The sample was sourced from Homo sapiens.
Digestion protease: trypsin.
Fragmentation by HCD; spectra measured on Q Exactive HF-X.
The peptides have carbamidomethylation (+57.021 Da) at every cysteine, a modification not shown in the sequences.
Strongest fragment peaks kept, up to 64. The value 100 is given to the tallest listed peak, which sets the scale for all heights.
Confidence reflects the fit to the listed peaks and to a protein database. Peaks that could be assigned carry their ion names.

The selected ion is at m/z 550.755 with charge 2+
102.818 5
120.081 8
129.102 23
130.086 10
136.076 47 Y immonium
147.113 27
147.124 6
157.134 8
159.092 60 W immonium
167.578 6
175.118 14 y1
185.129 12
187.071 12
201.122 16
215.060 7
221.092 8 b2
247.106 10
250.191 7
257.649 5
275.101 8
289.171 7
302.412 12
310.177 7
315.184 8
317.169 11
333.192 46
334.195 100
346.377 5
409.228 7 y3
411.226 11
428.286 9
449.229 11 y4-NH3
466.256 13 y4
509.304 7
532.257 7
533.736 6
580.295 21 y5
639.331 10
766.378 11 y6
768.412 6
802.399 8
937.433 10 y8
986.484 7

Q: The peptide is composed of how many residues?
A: Number of residues: 9.

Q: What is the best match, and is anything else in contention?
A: YGNWNGPHR
Posterior probability: 99%

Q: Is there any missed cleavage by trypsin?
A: No site was missed.